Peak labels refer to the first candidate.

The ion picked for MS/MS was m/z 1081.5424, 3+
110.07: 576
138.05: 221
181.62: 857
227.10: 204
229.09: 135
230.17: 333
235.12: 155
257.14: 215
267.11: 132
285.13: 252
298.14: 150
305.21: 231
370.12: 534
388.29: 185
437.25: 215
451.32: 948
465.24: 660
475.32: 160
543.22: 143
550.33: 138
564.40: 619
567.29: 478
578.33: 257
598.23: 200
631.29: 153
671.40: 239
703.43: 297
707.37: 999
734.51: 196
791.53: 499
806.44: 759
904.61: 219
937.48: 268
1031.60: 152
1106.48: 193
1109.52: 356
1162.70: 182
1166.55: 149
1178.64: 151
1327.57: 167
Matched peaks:
| m/z | ion |
|---|---|
| 451.32 | y1 +K[TMTpro] |
| 564.40 | y2 +L |
| 734.51 | y4 +GI |
| 791.53 | y5 +G |
| 904.61 | y6 +L |
| 1162.70 | y8 +EE |
| 465.24 | b1 +[TMTpro]-C[Carbamidomethyl] |
| 578.33 | b2 +I |
| 707.37 | b3 +E |
| 806.44 | b4 +V |
| 937.48 | b5 +M |
| 1109.52 | b7 +GD |
| 1166.55 | b8 +G |
| 437.25 | a1 |
| 550.33 | a2 |
| 229.09 | int(NN) |
| 257.14 | int(HF-CO) |
| 267.11 | int(EH) |
| 285.13 | int(HF) |
| 543.22 | int(EHFE) |
| 110.07 | immonium H |
| 305.21 | intact tag |
Sequences that fit:
  [TMTpro]-C[Carbamidomethyl]IEVMGDGC[Carbamidomethyl]LNNEHFEELGGILK[TMTpro] | 0.99
Mods: a TMTpro tag on the N-terminus, carbamidomethylation on C1, carbamidomethylation on C9 and a TMTpro tag on K23
Theoretical neutral mass: 3241.6067 Da
Explained intensity: 63%
Bond coverage: 13 of 22
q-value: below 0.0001
Protein: Importin-5 (IPO5, O00410)
Position in protein: 776-798
Organism: Homo sapiens
Neutral mass: 3241.605 Da

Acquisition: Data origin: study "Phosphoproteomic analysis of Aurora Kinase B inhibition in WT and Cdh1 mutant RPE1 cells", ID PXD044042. organism=Homo sapiens. Sample conditions: strain: RPE1; material: cells; tmt mix: wild type and Cdh1 mutant, barasertib and untreated. The sample was digested using trypsin. Fragment spectra were generated by HCD and measured on Orbitrap Eclipse.